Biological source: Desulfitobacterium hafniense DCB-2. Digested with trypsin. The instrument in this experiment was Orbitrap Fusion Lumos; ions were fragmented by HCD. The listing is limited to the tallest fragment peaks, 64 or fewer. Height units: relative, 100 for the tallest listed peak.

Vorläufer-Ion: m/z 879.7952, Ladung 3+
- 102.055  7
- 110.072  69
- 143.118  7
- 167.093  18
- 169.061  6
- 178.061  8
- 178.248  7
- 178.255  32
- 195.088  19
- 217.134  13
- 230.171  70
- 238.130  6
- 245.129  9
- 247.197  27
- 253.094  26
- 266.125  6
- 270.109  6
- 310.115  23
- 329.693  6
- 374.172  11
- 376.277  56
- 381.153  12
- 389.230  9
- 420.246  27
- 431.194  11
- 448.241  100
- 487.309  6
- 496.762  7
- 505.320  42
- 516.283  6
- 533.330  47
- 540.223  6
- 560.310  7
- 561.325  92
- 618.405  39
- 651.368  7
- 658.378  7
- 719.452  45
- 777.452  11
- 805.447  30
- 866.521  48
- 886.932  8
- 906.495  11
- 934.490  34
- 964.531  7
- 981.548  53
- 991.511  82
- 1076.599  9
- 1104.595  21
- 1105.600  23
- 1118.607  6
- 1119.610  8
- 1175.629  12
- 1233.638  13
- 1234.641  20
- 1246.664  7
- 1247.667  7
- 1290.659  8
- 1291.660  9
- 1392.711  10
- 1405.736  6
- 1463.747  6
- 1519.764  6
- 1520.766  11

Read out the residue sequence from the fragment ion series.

The 3+ precursor ion, m/z 879.7952, has neutral mass 2636.364 Da.

y ladder as read from the C-terminus, with water plus a proton (19.018) as the base:
y1 376.277: +357.259 = K(+229.16)
y2 505.320: +129.043 = E
y3 618.405: +113.085 = L/I
y4 719.452: +101.047 = T
y5 866.521: +147.069 = F
y6 981.548: +115.027 = D
y7 1118.607: +137.059 = H
y8 1175.629: +57.022 = G
y9 1246.664: +71.035 = A
From the final y ion to the whole peptide (MH+): 1390.71 = an unresolved gap

Series: b; read from: N-terminus; start: a proton (1.007):
b? 448.241: +447.234 = a gap that fits A + M(+15.99), or M + S, after taking off the terminal +229.16 (order open)
b? 561.325: +113.084 = L/I
b? 658.378: +97.053 = P
b? 805.447: +147.069 = F
b? 934.490: +129.043 = E
b? 991.511: +57.021 = G
b? 1104.595: +113.084 = L/I
b? 1233.638: +129.043 = E
b? 1290.659: +57.021 = G
b? 1519.764: +229.105 = a gap that fits Q + T (order open)

Given the precursor mass, the b ion at 1290.659 and the y ion at 1246.664 break bonds that are 101.06 apart: T

What the steps support is <gap 447.234>LPFEGLEGTAGHDFTLEK[+229.1629]; they leave the rest open. Any L could be I.

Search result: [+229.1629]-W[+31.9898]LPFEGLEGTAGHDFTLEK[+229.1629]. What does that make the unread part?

447.234: [+229.1629]-W[+31.9898], 447.232 by calculation
Peptide mass: 2636.353 Da (calculated).

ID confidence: good
Fragment ions: {"y1": 376.277, "y2": 505.320, "y3": 618.405, "y4": 719.452, "y5": 866.521, "y6": 981.548, "y7": 1118.607, "y8": 1175.629, "y9": 1246.664, "b1": 448.241, "b2": 561.325, "b3": 658.378, "b4": 805.447, "b5": 934.490, "b6": 991.511, "b7": 1104.595, "b8": 1233.638, "b9": 1290.659, "b12": 1519.764, "y2-H2O": 487.309, "y6-NH3": 964.531, "a1": 420.246, "a2": 533.330, "a4": 777.452, "a5": 906.495, "a7": 1076.599, "internal GH-CO": 167.093, "internal GH": 195.088, "internal PF-CO": 217.134, "internal PF": 245.129, "internal HD": 253.094, "internal AGH": 266.125, "internal GHD": 310.115, "internal PFE": 374.172, "internal AGHD": 381.153, "internal PFEG": 431.194, "immonium E": 102.055, "immonium H": 110.072, "whole tag": 230.171, "b7 isotope": 1105.600, "b8 isotope": 1234.641, "y9 isotope": 1247.667, "b9 isotope": 1291.660}